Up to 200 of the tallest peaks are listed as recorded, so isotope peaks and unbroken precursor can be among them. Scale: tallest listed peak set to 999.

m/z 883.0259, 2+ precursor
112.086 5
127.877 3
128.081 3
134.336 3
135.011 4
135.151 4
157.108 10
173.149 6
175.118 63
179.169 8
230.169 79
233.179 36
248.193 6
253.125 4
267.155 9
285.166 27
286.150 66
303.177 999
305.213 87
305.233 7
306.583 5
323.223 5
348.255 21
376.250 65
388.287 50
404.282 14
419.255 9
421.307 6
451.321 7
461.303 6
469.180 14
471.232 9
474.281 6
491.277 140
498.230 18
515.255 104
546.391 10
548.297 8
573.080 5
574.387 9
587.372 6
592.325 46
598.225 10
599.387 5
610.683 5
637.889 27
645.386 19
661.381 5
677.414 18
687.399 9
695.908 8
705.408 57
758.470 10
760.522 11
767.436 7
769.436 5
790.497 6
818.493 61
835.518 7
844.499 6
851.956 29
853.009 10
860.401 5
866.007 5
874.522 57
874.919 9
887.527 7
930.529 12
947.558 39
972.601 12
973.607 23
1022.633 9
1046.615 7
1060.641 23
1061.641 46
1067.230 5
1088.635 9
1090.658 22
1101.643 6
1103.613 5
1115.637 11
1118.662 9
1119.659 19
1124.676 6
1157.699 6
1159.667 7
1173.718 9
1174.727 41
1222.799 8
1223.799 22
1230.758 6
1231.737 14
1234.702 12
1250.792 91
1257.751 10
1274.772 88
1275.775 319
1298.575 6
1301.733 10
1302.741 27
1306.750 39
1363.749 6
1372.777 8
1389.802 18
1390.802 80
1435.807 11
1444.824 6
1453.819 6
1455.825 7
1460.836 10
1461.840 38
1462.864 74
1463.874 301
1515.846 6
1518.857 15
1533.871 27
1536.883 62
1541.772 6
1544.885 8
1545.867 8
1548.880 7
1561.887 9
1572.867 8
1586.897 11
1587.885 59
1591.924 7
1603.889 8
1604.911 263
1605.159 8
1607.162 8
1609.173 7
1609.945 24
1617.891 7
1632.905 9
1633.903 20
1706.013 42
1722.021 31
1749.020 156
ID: [+304.2071]-ADTLLK[+304.2071]PDQR
Confidence: 0.99
PTMs: a TMTpro tag on the N-terminus and a TMTpro tag on K6 | Mass error: -1.0 ppm | Backbone bonds with an ion: 8 of 9 | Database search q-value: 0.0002 | Species: Mus musculus | Residues whose order the peaks leave open: P7-D8
Fragment assignments:
immonium R-NH3	112.086
tag reporter	135.151
y1-H2O	157.108
y1	175.118
y2-H2O	285.166
y2-NH3	286.150
y2	303.177
whole tag	305.213
a1	348.255
b1	376.250
y5 2+	474.281
b2	491.277
y4-NH3	498.230
y4	515.255
int. LK[+304.2071]	546.391
b3	592.325
y8 2+	637.889
int. K[+304.2071]PD	645.386
a4	677.414
b4-H2O	687.399
b4	705.408
int. LK[+304.2071]PD	758.470
int. TLLK[+304.2071]	760.522
a5	790.497
b5	818.493
y5-NH3	930.529
y5	947.558
y6	1060.641
y7	1173.718
a6	1222.799
b6	1250.792
y8-NH3	1257.751
y8	1274.772
y9-NH3	1372.777
y9	1389.802
b8	1462.864

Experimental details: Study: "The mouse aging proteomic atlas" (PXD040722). Sample from Mus musculus. Recorded for this sample: strain: C57BL/6J; genotype: wild type; mixed in run: ages 6, 15, 24 and 30 months. Digestion: trypsin. Spectra were acquired on Orbitrap Fusion Lumos.